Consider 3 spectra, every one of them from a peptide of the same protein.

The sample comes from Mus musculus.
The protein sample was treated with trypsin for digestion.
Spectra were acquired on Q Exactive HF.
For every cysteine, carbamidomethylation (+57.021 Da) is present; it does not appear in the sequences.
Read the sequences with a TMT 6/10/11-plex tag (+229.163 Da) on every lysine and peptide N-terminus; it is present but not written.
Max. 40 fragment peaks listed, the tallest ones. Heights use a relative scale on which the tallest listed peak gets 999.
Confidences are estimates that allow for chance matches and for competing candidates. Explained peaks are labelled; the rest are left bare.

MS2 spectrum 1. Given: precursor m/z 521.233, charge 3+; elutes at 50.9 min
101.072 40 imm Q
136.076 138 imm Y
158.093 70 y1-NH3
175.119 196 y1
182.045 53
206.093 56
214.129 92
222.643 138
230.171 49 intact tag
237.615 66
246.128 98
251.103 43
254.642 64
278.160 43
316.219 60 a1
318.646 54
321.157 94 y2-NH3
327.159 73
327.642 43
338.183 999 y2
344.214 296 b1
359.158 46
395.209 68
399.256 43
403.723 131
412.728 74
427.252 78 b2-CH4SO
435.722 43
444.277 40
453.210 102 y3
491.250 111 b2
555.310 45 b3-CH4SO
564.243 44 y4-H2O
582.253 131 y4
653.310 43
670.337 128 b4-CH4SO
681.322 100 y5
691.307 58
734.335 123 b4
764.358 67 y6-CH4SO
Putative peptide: NM[+15.9949]QDM[+15.9949]VEDYR
How sure: 99%
Next best: none

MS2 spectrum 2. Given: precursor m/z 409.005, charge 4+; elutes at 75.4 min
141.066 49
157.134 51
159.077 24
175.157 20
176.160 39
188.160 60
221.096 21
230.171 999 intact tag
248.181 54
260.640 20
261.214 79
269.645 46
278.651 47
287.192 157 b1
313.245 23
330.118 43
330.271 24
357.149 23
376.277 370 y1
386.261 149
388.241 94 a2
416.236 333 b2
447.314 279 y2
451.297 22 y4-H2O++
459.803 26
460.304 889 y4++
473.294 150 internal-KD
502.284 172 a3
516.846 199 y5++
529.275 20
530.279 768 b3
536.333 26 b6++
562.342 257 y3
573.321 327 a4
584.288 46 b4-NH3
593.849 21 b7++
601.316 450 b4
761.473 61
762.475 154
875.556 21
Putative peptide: GENALKDAK
How sure: 99%
Next best: none

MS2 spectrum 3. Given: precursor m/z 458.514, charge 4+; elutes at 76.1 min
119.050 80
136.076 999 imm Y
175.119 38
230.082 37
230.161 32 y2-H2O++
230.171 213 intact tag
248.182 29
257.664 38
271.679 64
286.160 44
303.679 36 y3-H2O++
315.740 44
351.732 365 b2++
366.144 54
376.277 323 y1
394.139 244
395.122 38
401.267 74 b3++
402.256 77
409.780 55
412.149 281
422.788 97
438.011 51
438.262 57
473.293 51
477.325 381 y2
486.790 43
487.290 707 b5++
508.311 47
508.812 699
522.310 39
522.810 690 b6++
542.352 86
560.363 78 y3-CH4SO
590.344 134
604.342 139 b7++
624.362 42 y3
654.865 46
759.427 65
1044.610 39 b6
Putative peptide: KDVDGAYM[+15.9949]TK
How sure: 99%
Next best: none

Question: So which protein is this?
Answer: Keratin, type II cytoskeletal 1 (KRT1, P04264, Homo sapiens).

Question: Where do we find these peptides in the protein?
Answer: NMQDMVEDYR (258-267), KDVDGAYMTK (289-298), GENALKDAK (433-441).

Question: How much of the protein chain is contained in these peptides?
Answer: Coverage: 29 of 644 residues, 5%.